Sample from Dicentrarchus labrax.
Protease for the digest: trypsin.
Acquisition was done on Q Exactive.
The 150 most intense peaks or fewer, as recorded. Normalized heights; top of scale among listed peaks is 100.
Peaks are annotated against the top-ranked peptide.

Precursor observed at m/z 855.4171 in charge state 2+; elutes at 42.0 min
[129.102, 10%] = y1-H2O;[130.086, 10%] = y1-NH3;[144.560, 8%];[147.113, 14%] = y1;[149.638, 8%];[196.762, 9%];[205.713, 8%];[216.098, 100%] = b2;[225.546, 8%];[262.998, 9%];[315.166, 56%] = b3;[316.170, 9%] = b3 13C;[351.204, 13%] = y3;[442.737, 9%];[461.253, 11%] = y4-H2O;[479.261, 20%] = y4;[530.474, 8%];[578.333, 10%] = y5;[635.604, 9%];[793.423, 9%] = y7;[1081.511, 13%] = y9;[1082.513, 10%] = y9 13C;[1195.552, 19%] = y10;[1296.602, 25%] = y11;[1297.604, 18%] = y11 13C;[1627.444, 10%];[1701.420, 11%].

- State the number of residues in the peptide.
  Residues: 15.

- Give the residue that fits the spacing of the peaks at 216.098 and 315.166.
  The difference is 99.068, which corresponds to valine (V), residue mass 99.068.

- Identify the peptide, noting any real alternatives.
  SQVVTNC(cam)QNTVQGFK (prob. 0.99)